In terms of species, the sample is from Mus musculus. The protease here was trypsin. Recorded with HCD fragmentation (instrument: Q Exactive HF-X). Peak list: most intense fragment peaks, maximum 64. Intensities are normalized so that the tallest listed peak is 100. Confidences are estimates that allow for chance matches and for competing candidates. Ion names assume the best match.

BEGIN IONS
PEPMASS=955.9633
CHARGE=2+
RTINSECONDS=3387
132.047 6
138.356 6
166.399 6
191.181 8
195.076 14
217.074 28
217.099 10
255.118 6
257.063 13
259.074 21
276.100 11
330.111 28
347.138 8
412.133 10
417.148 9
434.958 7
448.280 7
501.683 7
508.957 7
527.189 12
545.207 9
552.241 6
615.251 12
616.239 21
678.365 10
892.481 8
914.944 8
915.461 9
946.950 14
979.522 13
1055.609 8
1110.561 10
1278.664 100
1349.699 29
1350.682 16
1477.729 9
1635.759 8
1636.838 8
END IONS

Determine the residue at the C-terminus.
The residue is lysine (K).

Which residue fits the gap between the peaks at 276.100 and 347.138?
Gap of 71.038 observed, consistent with residue mass 71.037 for alanine (A).

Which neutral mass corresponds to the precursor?
1909.912 Da, the result of (m/z minus 1.00728) times 2.

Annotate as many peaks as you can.
448.28 y4 | 678.37 y6 | 892.48 y8 | 979.52 y9 | 1110.56 y10 | 1278.66 y12 | 1349.70 y13 | 1477.73 y14 | 276.10 b2 | 347.14 b3 | 259.07 b2-NH3 | 330.11 b3-NH3 | 417.15 b4-NH3 | 545.21 b5-NH3 | 615.25 b6-H2O | 616.24 b6-NH3 | 946.95 prec-H2O^2

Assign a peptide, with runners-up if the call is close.
QM[Oxidation]ASQAPAMSTLTESTLK (very strong)

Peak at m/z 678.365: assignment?
The peak at m/z 678.365 is y6: the last 6 residues (TESTLK), charge 1+.

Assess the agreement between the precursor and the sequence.
Using the theoretical m/z of 955.9635, one obtains an error of -0.2 ppm.

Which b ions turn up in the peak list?
b2 and b3.

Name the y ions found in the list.
y4, y6, y8, y9, y10, y12, y13 and y14.